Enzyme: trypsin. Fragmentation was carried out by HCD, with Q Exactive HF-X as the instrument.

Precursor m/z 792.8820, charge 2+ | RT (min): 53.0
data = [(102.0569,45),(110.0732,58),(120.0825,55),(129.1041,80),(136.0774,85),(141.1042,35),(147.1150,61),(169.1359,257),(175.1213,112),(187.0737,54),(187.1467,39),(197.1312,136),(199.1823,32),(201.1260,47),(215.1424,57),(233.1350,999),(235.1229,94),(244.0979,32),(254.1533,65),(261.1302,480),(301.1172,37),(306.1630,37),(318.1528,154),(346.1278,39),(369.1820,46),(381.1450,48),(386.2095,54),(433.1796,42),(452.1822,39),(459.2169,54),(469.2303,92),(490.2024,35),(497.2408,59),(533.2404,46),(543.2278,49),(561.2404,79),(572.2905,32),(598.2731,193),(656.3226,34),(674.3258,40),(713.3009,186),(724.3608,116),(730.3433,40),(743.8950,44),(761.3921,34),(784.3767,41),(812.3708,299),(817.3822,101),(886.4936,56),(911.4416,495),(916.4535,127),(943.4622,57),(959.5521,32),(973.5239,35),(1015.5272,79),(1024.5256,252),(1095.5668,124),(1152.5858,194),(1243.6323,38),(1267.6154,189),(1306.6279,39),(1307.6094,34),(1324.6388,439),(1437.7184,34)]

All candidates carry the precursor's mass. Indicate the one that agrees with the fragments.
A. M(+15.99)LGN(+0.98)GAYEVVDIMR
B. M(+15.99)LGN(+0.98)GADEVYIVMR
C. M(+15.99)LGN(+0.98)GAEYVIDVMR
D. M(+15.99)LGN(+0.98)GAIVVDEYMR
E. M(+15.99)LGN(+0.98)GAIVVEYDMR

Pick D, M(+15.99)LGN(+0.98)GAIVVDEYMR. Tally of matched b and y ions: 13 for A, 13 for B, 13 for C, 19 for D and 17 for E.

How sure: 99%
Peak identities:
175.1213 y1
306.1630 y2
469.2303 y3
598.2731 y4
713.3009 y5
812.3708 y6
911.4416 y7
1024.5256 y8
1095.5668 y9
1152.5858 y10
1267.6154 y11
1324.6388 y12
1437.7184 y13
261.1302 b2
318.1528 b3
433.1796 b4
490.2024 b5
561.2404 b6
674.3258 b7
1306.6279 y12-H2O
1307.6094 y12-NH3
197.1312 b2-CH4SO
254.1533 b3-CH4SO
369.1820 b4-CH4SO
497.2408 b6-CH4SO
543.2278 b6-H2O
233.1350 a2
784.3767 p-NH3++
244.0979 internal N(+0.98)GA
301.1172 internal GN(+0.98)GA
102.0569 immonium E
136.0774 immonium Y